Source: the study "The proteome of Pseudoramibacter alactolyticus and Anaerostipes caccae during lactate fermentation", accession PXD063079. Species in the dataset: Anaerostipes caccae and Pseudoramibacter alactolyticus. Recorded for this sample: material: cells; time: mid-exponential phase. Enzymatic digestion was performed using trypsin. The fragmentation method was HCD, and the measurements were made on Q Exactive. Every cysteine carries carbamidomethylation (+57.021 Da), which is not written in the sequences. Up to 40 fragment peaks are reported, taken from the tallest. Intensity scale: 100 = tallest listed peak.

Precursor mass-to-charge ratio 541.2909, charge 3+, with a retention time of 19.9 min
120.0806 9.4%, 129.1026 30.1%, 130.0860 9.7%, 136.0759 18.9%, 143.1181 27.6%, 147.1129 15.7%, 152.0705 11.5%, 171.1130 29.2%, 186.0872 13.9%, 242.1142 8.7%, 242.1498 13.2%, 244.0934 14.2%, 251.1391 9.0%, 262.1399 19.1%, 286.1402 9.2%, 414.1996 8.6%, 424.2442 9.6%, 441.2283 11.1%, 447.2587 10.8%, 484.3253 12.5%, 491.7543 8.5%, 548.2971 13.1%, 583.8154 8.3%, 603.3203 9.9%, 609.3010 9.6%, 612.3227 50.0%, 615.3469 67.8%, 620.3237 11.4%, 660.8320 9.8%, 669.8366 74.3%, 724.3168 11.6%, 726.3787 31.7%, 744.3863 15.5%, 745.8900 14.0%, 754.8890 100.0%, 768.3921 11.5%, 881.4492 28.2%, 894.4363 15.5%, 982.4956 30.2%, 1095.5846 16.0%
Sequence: IGIDGALTHEPAGKDK, probability 99%
Modified residues: none
Calculated mass: 1620.8471 Da
Precursor mass error: +2.3 ppm
Matched intensity: 82%
Bond coverage: 13 of 15
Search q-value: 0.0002
Order taken from the database: P11-A12, G13-K14
Peak labels: 129.10 y1-18, 130.09 y1-17, 143.12 a2, 147.11 y1, 171.11 b2, 242.15 internal-GAL, 244.09 internal-DGA, 251.14 y5-17^2, 262.14 y2, 286.14 internal-GID, 441.23 y8^2, 447.26 y4, 491.75 y9^2, 548.30 y10^2, 583.82 y11^2, 603.32 y12-18^2, 612.32 y12^2, 615.35 y6, 660.83 y13-18^2, 669.84 y13^2, 726.38 y14^2, 744.39 y7, 745.89 y15-18^2, 754.89 y15^2, 881.45 y8, 982.50 y9, 1095.58 y10